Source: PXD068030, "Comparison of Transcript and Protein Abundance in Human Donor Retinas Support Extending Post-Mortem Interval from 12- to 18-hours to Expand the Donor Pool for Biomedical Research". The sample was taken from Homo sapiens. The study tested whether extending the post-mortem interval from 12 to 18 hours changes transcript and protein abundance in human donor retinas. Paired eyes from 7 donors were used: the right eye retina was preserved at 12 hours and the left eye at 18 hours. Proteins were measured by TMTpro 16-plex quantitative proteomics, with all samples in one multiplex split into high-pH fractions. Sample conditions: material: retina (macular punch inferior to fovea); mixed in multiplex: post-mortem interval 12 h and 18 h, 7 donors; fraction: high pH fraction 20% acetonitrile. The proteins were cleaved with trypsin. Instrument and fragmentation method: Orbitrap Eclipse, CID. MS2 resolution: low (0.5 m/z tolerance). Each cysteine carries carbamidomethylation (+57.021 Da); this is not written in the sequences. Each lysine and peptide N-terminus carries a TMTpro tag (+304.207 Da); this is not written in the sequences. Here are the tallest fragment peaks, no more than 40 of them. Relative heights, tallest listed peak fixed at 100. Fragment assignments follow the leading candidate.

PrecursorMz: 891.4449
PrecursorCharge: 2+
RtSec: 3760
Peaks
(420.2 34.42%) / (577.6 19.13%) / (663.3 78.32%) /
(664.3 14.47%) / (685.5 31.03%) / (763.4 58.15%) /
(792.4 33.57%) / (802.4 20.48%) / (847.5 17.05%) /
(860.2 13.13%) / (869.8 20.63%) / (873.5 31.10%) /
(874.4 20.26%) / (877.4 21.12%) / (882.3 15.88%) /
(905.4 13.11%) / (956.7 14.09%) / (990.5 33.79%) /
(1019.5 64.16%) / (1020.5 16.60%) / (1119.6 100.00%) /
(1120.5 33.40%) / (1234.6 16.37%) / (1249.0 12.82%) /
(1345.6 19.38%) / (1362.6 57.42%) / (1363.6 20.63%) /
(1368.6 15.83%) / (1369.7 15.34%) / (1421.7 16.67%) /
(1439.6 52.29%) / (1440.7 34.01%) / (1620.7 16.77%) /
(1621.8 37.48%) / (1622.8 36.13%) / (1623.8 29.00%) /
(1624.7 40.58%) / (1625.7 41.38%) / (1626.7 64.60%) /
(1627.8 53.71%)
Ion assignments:
| m/z | ion |
|---|---|
| 420.2 | b(1) |
| 663.3 | b(3) |
| 664.3 | b(3) isotope |
| 763.4 | y(6) |
| 792.4 | b(4) |
| 877.4 | y(7) |
| 882.3 | prec-H2O++ |
| 905.4 | b(5) |
| 990.5 | y(8) |
| 1019.5 | b(6) |
| 1020.5 | b(6) isotope |
| 1119.6 | y(9) |
| 1120.5 | y(9) isotope |
| 1234.6 | y(10) |
| 1345.6 | y(11)-NH3 |
| 1362.6 | y(11) |
| 1363.6 | y(11) isotope |
| 1421.7 | b(10) |
Peptide call: DQDELNPYAAWR (99%)
PTMs: only the fixed ones
Error: +2.7 ppm
Matched intensity: 50%
Order not fixed by the main ion series: P7-A10, W11-R12